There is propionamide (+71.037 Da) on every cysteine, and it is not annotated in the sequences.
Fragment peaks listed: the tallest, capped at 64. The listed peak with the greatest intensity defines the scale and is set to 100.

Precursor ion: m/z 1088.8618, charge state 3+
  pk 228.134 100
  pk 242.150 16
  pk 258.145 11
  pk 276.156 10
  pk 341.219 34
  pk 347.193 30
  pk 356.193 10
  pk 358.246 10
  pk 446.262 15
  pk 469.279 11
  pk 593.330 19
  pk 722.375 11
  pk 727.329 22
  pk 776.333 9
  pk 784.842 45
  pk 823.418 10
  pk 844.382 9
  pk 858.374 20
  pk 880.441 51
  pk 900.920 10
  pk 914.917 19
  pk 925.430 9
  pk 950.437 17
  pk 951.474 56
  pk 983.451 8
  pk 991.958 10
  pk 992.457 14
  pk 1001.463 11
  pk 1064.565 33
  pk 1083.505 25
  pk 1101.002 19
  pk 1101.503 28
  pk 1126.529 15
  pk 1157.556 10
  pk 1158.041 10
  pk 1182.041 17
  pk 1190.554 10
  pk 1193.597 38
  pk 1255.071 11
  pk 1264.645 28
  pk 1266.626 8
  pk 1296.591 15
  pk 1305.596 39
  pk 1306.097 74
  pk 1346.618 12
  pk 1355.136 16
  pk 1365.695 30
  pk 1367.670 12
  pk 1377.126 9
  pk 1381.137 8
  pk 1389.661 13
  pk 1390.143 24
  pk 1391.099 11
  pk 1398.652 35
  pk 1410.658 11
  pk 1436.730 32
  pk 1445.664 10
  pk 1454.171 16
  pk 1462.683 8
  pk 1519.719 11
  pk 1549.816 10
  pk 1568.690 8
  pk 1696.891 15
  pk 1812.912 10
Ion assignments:
228.134	b2
242.150	int. LQ
258.145	y2-H2O
276.156	y2
341.219	b3
347.193	y3
356.193	int. NLQ
446.262	y4
469.279	b4
593.330	y5
722.375	y6
823.418	y7
880.441	y8
951.474	y9
1064.565	y10
1126.529	y21^2
1182.041	y22-NH3^2
1190.554	y22^2
1193.597	y11
1255.071	y23^2
1264.645	y12
1296.591	y24-H2O^2
1305.596	y24^2
1306.097	y24^2 M+1
1346.618	y25-NH3^2
1355.136	y25^2
1365.695	y13
1390.143	y26-NH3^2
1398.652	y26^2
1436.730	y14
1454.171	y27-NH3^2
1462.683	y27^2
1549.816	y15
1568.690	b14
1696.891	y16
Candidate: LNLQSVTEQSSLDDFLATAELAGTEFVAEK plus a potassium ion in place of a proton (+37.956 Da), site not determined
Certainty: 90%
Protein match: Large subunit GTPase 1 homolog (LSG1, Q9H089) | Location: 48-77

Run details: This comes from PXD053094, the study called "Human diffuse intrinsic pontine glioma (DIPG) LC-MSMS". The analysed material came from Homo sapiens. For digestion, trypsin was used. Tandem mass spectra were obtained on Q Exactive HF by means of HCD fragmentation.